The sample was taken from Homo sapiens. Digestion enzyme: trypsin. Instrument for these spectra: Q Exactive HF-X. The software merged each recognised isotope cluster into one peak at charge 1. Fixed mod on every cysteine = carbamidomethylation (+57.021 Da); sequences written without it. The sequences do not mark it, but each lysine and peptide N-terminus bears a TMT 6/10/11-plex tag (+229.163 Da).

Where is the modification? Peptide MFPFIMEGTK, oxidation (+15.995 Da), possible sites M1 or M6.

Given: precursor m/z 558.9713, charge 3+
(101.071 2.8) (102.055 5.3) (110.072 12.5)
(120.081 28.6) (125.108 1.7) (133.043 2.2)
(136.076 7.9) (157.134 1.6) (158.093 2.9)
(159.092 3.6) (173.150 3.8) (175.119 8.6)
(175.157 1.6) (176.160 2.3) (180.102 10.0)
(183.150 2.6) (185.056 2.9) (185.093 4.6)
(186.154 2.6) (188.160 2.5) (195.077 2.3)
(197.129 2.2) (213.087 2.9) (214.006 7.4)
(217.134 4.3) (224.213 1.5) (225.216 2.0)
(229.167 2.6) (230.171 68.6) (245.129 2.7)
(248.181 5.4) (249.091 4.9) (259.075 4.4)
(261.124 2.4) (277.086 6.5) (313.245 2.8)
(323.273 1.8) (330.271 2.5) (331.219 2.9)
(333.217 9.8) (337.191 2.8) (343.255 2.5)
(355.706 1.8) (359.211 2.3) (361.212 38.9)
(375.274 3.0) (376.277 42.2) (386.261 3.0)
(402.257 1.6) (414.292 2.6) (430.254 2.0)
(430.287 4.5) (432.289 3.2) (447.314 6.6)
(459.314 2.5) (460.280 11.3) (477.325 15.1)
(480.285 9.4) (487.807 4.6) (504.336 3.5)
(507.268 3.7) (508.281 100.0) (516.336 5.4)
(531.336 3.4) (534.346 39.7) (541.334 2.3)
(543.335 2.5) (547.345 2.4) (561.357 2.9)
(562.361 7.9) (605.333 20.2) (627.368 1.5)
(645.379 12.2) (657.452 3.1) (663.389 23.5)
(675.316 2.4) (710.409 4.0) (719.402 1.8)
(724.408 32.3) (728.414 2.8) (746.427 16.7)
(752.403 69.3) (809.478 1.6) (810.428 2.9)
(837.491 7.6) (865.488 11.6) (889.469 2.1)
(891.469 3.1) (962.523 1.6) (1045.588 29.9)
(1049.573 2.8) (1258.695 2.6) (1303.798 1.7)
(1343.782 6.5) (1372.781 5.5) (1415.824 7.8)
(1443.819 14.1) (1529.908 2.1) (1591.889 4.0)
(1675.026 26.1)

The signal assigned to b1 at 361.212, b2 at 508.281 and b4 at 752.403 is compatible with M6 and not with M1. The modification is placed on M6, which gives MFPFIM[Oxidation]EGTK.

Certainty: 99%
Fragment assignments: Imm-E at 102.055 | Imm-F at 120.081 | internal-FP-CO at 217.134 | cleaved tag at 230.171 | internal-FP at 245.129 | internal-M[Oxidation]E-CO at 249.091 | internal-M[Oxidation]E-H2O at 259.075 | internal-M[Oxidation]E at 277.086 | a1 at 333.217 | b1 at 361.212 | y1 at 376.277 | y2-H2O at 459.314 | y2 at 477.325 | a2 at 480.285 | b2 at 508.281 | y3-H2O at 516.336 | y3 at 534.346 | b3 at 605.333 | y4-H2O at 645.379 | y4 at 663.389 | a4 at 724.408 | y5-CH4SO at 746.427 | b4 at 752.403 | y5 at 810.428 | a5 at 837.491 | b5 at 865.488